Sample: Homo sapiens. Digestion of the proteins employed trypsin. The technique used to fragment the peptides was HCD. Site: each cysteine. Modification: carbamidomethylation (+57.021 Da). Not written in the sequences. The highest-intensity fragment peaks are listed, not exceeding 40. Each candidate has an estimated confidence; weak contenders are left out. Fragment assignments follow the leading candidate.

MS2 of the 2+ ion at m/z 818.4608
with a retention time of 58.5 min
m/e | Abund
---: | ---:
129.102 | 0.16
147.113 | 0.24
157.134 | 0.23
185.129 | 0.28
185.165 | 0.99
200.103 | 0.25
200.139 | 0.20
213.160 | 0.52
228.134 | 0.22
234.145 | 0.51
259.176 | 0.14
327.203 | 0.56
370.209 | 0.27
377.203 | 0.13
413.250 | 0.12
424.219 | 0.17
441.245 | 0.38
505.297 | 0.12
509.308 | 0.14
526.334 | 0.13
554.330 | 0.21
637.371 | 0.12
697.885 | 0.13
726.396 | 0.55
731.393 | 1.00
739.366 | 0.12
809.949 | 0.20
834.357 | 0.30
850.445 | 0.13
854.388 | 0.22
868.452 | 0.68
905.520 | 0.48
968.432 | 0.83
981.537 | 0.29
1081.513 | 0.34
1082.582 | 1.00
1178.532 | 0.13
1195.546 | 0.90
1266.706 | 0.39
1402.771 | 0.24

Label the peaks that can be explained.
147.113 y1+ | 234.145 y2+ | 505.297 y5+ | 731.393 y7+ | 868.452 y8+ | 981.537 y9+ | 1082.582 y10+ | 1266.706 y12+ | 697.885 y13++ | 726.396 y14++ | 185.129 b2+ | 370.209 b4+ | 441.245 b5+ | 554.330 b6+ | 905.520 b9+ | 1402.771 b14+ | 129.102 y1-H2O+ | 850.445 y8-H2O+ | 424.219 b5-NH3+ | 637.371 b7-H2O+ | 157.134 a2+ | 413.250 a5+ | 526.334 a6+ | 809.949 precursor-NH3++ | 200.103 QA internal

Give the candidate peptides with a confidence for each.
ALGQAITLHPESAISK (0.99)

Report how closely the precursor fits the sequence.
The theoretical m/z is 818.4569, which gives an error of +4.8 ppm.